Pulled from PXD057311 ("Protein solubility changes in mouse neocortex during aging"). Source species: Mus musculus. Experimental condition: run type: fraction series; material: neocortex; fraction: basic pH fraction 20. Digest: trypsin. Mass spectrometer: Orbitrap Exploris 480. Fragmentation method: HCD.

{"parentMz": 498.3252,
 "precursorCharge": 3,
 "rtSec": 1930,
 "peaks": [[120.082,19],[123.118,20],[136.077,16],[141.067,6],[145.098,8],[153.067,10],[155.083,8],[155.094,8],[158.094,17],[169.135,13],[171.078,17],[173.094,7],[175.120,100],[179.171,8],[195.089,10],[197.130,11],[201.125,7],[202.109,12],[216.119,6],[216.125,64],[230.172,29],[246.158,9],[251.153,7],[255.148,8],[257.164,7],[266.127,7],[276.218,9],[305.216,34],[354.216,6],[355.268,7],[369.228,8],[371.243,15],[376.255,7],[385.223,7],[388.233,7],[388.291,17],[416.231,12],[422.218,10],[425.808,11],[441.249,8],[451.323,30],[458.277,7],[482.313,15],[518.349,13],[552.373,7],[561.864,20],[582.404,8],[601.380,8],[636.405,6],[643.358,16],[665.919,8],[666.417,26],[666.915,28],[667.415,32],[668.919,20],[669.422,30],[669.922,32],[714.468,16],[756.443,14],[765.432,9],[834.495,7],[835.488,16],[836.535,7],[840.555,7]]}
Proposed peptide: [+304.2071]-K[+304.2071]IGQSPVR
Assignment confidence: high
Share of listed intensity explained: 28%
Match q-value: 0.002
Precursor neutral mass: 1491.954 Da
Order not fixed by the main ion series: G3-Q4, P6-V7
Annotated peaks: 175.120: y1; 305.216: whole tag; 561.864: b5++; 158.094: y1-NH3; 643.358: y6; 371.243: y3; 756.443: y7; 518.349: b4++; 425.808: b2++; 441.249: y4-NH3; 601.380: b6-H2O++; 257.164: y2-NH3; 458.277: y4; 354.216: y3-NH3